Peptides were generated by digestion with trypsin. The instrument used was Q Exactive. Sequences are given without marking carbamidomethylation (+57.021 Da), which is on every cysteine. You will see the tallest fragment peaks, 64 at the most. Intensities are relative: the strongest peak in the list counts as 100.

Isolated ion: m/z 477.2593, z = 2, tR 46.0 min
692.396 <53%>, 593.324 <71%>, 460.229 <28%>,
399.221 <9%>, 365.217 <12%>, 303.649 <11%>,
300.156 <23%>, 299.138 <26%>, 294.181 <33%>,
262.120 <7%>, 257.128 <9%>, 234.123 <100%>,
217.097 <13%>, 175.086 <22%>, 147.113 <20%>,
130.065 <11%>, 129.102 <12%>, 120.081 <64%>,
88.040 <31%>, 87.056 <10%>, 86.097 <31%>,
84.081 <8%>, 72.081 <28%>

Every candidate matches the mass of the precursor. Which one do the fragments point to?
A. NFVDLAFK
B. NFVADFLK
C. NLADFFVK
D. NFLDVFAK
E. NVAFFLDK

A: NFVDLAFK. Counting the matched b and y ions gives 6 for A, 4 for B, 1 for C, 4 for D and 1 for E.

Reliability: firm, 99%
Peaks accounted for:
m/z 147.113: y1
m/z 294.181: y2
m/z 365.217: y3
m/z 593.324: y5
m/z 692.396: y6
m/z 262.120: b2
m/z 129.102: y1-H2O
m/z 87.056: a1
m/z 234.123: a2
m/z 300.156: internal DLA
m/z 399.221: internal VDLA
m/z 72.081: Imm-V
m/z 84.081: Imm-K-NH3
m/z 86.097: Imm-L/I
m/z 88.040: Imm-D
m/z 120.081: Imm-F